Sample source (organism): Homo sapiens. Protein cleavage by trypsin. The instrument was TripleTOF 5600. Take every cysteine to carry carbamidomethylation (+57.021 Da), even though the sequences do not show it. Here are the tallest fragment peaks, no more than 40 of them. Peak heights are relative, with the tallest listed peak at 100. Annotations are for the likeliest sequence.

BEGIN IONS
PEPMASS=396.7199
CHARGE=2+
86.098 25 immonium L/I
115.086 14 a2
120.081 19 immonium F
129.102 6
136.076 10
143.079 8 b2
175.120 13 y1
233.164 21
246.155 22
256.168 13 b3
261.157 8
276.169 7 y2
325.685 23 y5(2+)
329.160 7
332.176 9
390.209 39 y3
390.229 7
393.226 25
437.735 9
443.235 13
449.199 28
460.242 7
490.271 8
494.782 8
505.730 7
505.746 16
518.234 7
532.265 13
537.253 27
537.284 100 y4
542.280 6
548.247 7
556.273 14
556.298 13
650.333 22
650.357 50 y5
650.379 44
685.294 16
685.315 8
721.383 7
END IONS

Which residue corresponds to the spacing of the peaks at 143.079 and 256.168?
gap=113.089; residue=leucine or isoleucine (L/I); residue mass=113.084

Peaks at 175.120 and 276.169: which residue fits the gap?
The residue mass of threonine (T) is 101.048, which matches the gap of 101.049.

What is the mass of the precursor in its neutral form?
It comes to 791.425 Da, via (m/z − 1.00728) × 2.

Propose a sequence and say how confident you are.
AALFNTR
Reliability: good

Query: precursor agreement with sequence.
Since the calculated m/z is 396.7218, the error works out to -4.7 ppm.

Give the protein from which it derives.
Exosome complex component RRP42 (EXOSC7, Q15024), residues 158 to 164.

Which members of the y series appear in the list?
y1, y2, y3, y4 and y5.